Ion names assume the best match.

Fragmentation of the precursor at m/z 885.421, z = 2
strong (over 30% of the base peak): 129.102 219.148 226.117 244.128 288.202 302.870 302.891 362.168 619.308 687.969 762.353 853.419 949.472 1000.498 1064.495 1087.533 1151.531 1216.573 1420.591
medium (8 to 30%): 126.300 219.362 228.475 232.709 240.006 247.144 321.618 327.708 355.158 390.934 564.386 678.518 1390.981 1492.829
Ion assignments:
* 219.148 = a2
* 247.144 = b2
* 288.202 = y2
* 362.168 = b3
* 619.308 = b5
* 762.353 = y14^2+
* 853.419 = precursor-CH4SO^2+
* 949.472 = y9
* 1000.498 = y10-CH4SO
* 1064.495 = y10
* 1087.533 = y11-CH4SO
* 1151.531 = y11
* 1216.573 = y12-CH4SO
Ranked matches:
  VFDKESN(deam)GTVM(ox)GAELR (90%)
Molecular formula: C74H120N20O28S
Calculated monoisotopic mass: 1768.8302 Da
Bond coverage: 6 of 15
Protein's organism: Mus musculus
Neutral mass: 1768.827 Da

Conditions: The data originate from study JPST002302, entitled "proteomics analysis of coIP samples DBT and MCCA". Source organism: Mus musculus. Co-immunoprecipitation proteomics from mouse hearts to examine interaction partners of BCKDH complex component DBT and of MCCA in wild type versus mitolnc-deficient mice. Specific antibody pull-downs are compared with IgG control pull-downs, with three biological replicates per group, each analysed as several runs. Experimental condition: genotype: wild type; treatment: anti-DBT antibody pull-down. Proteolysis was carried out with trypsin. Fragmentation: HCD; instrument: Q Exactive.